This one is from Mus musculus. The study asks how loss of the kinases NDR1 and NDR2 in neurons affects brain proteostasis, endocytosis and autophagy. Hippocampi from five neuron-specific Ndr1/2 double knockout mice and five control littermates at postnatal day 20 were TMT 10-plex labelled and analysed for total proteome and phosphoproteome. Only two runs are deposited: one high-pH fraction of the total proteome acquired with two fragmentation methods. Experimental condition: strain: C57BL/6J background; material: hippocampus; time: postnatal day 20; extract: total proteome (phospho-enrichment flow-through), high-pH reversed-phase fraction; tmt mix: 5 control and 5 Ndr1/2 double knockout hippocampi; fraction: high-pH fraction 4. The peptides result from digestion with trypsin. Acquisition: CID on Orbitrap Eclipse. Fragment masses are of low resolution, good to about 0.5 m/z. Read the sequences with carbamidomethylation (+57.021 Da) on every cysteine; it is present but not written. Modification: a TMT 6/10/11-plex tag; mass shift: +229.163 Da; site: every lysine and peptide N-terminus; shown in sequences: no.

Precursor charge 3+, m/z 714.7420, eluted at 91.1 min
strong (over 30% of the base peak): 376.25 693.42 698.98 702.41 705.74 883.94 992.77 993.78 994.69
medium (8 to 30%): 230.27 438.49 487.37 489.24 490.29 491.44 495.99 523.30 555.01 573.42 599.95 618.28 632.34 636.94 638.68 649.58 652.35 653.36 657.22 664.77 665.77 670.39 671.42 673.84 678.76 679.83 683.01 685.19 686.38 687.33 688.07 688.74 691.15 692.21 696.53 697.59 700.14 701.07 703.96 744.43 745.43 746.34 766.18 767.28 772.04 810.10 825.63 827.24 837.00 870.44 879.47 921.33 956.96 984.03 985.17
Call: AGIEGPLLASEVERDK, 90%
Elemental formula: C88[13C]8H162N22[15N]2O30 | Monoisotopic mass: 2141.2098 Da | Bond coverage: 5 of 15 | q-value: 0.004 | Measured neutral mass: 2141.204 Da | Order not fixed by the main ion series: A1-E4, P6-L7, L8-E11, V12-D15
Peak labels: y_1 +K 376.25 | y_5++ 438.49 | y_9++ 638.68 | y_12++ +GPL 772.04 | b_5 657.22 | b_15++ 883.94